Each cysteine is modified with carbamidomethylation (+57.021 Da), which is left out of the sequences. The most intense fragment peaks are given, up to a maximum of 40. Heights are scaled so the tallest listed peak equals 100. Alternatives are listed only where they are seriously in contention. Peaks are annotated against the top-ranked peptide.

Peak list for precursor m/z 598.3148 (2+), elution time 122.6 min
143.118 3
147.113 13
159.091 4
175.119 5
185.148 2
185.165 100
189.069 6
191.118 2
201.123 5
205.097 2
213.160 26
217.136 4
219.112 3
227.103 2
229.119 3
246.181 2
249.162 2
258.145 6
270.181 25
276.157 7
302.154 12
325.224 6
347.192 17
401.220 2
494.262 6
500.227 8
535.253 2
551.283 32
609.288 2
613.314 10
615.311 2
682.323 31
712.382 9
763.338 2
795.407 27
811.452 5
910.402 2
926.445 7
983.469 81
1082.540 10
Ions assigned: a2 185.165 | y9 983.469 | y5 551.283 | y6 682.323 | y7 795.407 | b2 213.160 | b3 270.181 | y3 347.192 | y1 147.113 | internal GML 302.154 | y10 1082.540 | y2 276.157 | y8 926.445 | internal GM 189.069 | y4 494.262 | y2-18 258.145 | internal FA 219.112 | b4 401.220 | internal FA-28 191.118 | internal GF 205.097
Match: LVGMLMGFAEK
Confidence: 0.99
Not ruled out: none found
Molecular formula: C54H90N12O14S2 | Precursor error: +0.8 ppm | Share of listed intensity explained: 84% | Cleavages seen: 10 of 10 | Neutral mass: 1194.615 Da | Residues the ladder does not order: none
Likely also present: MRPDLVVLYQDKPIFVVEVK, charge 4, m/z 597.84; its peaks: y2 246.181 | b4 500.227 | b5 613.314 | b6 712.382 | b7 811.452

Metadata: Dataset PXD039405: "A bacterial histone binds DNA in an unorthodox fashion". Sample conditions: organism: Bdellovibrio bacteriovorus; material: cells; extract: whole cell extract; method: Q Exactive, HCD, 120 min gradient. Protease for the digest: trypsin. The technique used to fragment the peptides was HCD.